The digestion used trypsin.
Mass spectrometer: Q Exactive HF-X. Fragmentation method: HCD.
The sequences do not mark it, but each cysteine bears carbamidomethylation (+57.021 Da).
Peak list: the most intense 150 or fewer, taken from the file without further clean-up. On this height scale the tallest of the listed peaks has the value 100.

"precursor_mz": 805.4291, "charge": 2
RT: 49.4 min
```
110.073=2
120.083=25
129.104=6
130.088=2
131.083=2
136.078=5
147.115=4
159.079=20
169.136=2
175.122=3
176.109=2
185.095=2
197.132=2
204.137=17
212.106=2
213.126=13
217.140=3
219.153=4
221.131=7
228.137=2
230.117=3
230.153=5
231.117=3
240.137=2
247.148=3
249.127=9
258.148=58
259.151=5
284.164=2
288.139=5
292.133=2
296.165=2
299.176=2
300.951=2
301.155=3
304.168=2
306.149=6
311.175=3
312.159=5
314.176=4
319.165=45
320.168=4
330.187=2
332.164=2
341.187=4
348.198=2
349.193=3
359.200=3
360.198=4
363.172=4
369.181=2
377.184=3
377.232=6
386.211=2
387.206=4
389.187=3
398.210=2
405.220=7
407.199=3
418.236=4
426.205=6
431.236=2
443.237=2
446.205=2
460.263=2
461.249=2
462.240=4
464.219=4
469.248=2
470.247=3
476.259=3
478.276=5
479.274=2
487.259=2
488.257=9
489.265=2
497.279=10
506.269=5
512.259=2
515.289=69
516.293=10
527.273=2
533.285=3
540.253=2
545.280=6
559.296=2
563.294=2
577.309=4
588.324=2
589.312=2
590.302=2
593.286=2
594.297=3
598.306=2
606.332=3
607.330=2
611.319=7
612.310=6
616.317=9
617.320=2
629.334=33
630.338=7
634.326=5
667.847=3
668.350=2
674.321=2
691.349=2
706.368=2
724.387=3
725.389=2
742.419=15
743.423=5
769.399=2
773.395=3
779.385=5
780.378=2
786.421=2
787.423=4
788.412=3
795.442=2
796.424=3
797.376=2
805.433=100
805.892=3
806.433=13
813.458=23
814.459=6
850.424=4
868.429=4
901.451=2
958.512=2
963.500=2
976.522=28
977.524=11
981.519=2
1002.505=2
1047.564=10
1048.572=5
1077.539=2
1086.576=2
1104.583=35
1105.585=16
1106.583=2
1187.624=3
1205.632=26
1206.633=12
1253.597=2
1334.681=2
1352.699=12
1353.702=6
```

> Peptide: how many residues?
A total of 16 residues.

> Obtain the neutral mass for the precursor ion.
It is 1608.844 Da, since (m/z − 1.00728) × 2 gives that value.

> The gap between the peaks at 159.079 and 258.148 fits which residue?
Here the gap is 99.069, a match for valine (V) with its residue mass of 99.068.

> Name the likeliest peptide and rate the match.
{"TGVFTGAYAINPVN[Deamidated]GK": 0.99}

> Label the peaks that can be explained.
y5 515.289; b3 258.148; y3 319.165; y11 1104.583; y6 629.334; y9 976.522; y12 1205.632; Imm-F 120.083; y8 813.458; b2 159.079; y2 204.137; y11 isotope 1105.585; y7 742.419; y12 isotope 1206.633; y13 1352.699; y9 isotope 977.524; y5 isotope 516.293; y10 1047.564; internal FT 249.127; b5-18 488.257; b7-18 616.317; y6 isotope 630.338; b4 405.220; internal FT-28 221.131; y1-18 129.104; y13 isotope 1353.702; y6-17 612.310; internal NPVN[Deamidated] 426.205; y8 isotope 814.459; internal FTG 306.149; b6-18 545.280; b8-18 779.385; y10 isotope 1048.572; b7 634.326; internal PVN[Deamidated] 312.159; b3 isotope 259.151; internal FTG-18 288.139; Imm-Y 136.078; y7 isotope 743.423; a5 478.276; b5 506.269; a3 230.153; b4-18 387.206; internal GAYA 363.172; y4 418.236; y3 isotope 320.168; y1 147.115; b9-18 850.424; internal VF-28 219.153; internal YAIN 462.240; b9 868.429; prec-18^2 796.424; internal FTGA 377.184; y13-18^2 667.847; y3-18 301.155; internal NPV 311.175; internal TGA 230.117; internal FT-18 231.117; a7 606.332; y12-18 1187.624; internal VF 247.148; y13-18^2 isotope 668.350; b3-18 240.137; b6 563.294; y11 2nd isotope 1106.583; a7 isotope 607.330; b7-18 isotope 617.320; internal VFT 348.198; internal GAY 292.133; internal GVF 304.168; internal NP 212.106; y1-17 130.088; internal PV-28 169.136; internal AIN 299.176; b10 981.519; internal VFT-18 330.187; b5-18 isotope 489.265; internal PVN[Deamidated]G 369.181; a2 131.083; internal PV 197.132; internal IN 228.137; y13-18 1334.681; b10-18 963.500

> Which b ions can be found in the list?
b2, b3, b4, b5, b6, b7, b9 and b10.

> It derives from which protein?
Leucine--tRNA ligase (leuS, A0AAW8RHJ0, Carnobacterium divergens), residues 301 to 316.

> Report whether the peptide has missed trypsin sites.
None.